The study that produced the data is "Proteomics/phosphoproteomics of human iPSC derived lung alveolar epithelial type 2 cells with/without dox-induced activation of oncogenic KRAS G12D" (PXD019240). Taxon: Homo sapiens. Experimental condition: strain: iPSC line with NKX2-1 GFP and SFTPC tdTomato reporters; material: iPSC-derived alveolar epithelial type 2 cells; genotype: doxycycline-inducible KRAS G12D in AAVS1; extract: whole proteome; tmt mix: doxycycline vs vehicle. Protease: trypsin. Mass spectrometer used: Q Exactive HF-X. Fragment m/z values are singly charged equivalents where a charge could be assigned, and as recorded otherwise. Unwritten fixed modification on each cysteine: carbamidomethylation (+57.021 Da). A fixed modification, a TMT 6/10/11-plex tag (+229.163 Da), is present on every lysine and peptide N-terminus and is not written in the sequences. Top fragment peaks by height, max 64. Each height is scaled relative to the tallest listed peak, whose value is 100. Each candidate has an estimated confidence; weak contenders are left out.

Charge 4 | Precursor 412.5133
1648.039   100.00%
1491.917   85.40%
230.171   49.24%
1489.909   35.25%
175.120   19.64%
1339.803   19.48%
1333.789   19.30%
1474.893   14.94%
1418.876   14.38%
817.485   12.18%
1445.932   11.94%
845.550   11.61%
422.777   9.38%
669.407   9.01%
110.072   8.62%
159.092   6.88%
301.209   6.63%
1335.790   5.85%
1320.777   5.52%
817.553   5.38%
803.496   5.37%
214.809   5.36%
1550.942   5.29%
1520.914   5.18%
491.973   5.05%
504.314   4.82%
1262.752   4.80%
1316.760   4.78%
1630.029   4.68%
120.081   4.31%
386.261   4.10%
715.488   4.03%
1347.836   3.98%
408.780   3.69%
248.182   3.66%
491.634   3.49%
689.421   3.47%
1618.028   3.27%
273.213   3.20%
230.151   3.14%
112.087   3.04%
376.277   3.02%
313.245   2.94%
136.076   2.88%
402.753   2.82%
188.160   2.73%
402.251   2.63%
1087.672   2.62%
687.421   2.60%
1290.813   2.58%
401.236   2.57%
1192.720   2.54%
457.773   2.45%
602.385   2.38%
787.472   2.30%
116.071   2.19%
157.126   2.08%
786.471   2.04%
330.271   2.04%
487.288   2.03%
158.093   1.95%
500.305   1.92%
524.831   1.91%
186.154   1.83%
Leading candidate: AWKPSSKR
Probability: 90%
PTMs: only the fixed ones
Precursor mass error: +0.3 ppm
Matched intensity: 20%
Protein match: Eukaryotic translation initiation factor 4 gamma 1 (EIF4G1, Q04637)
Residues: 733-740
Taxon: Homo sapiens
Observed mass: 1646.024 Da
Peaks accounted for:
1648.039   100.00% "unassigned"
1491.917   85.40% "unassigned"
230.171   49.24% "whole tag"
1489.909   35.25% "unassigned"
175.120   19.64% "y1"
1339.803   19.48% "unassigned"
1333.789   19.30% "unassigned"
1474.893   14.94% "unassigned"
1418.876   14.38% "unassigned"
817.485   12.18% "unassigned"
1445.932   11.94% "unassigned"
845.550   11.61% "unassigned"
422.777   9.38% "b3^2+"
669.407   9.01% "unassigned"
110.072   8.62% "unassigned"
159.092   6.88% "immonium W"
301.209   6.63% "b1"
1335.790   5.85% "unassigned"
1320.777   5.52% "unassigned"
817.553   5.38% "unassigned"
803.496   5.37% "y5"
214.809   5.36% "unassigned"
1550.942   5.29% "unassigned"
1520.914   5.18% "unassigned"
491.973   5.05% "unassigned"
504.314   4.82% "unassigned"
1262.752   4.80% "unassigned"
1316.760   4.78% "unassigned"
1630.029   4.68% "unassigned"
120.081   4.31% "unassigned"
386.261   4.10% "unassigned"
715.488   4.03% "unassigned"
1347.836   3.98% "unassigned"
408.780   3.69% "unassigned"
248.182   3.66% "unassigned"
491.634   3.49% "unassigned"
689.421   3.47% "y4-NH3"
1618.028   3.27% "unassigned"
273.213   3.20% "a1"
230.151   3.14% "unassigned"
112.087   3.04% "immonium R-NH3"
376.277   3.02% "unassigned"
313.245   2.94% "unassigned"
136.076   2.88% "unassigned"
402.753   2.82% "unassigned"
188.160   2.73% "unassigned"
402.251   2.63% "y5^2+"
1087.672   2.62% "unassigned"
687.421   2.60% "unassigned"
1290.813   2.58% "unassigned"
401.236   2.57% "unassigned"
1192.720   2.54% "unassigned"
457.773   2.45% "unassigned"
602.385   2.38% "y3-NH3"
787.472   2.30% "unassigned"
116.071   2.19% "unassigned"
157.126   2.08% "unassigned"
786.471   2.04% "y5-NH3"
330.271   2.04% "unassigned"
487.288   2.03% "b2"
158.093   1.95% "y1-NH3"
500.305   1.92% "unassigned"
524.831   1.91% "unassigned"
186.154   1.83% "unassigned"